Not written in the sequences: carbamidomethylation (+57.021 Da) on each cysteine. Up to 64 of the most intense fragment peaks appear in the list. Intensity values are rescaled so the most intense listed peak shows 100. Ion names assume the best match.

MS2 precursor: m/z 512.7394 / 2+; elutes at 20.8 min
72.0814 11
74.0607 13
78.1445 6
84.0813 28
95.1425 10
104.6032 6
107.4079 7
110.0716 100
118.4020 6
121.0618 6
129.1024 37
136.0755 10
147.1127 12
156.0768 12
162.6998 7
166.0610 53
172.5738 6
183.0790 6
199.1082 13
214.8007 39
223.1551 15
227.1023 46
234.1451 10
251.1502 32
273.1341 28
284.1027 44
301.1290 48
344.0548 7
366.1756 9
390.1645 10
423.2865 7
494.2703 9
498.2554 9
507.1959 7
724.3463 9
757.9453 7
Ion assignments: {"147.11": "y1 +K", "234.15": "y2 +S", "498.26": "y4 +YT", "724.35": "y6 +PE", "301.13": "b2 +YH", "129.10": "y1-H2O", "273.13": "a2", "390.16": "internal PEY", "74.06": "immonium T", "84.08": "immonium K-NH3", "110.07": "immonium H", "136.08": "immonium Y"}
Likeliest peptide: YHPEYTSK [98%]
Modifications: none
Chemical formula: C47H65N11O15
Mass error: -1.9 ppm
Order taken from the database: Y1-H2, P3-E4, Y5-T6

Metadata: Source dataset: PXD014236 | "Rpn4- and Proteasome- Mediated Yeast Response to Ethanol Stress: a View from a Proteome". Origin (species): Saccharomyces cerevisiae. The sample: medium: YPD. The sample was digested using trypsin. Acquisition was done on Q Exactive HF.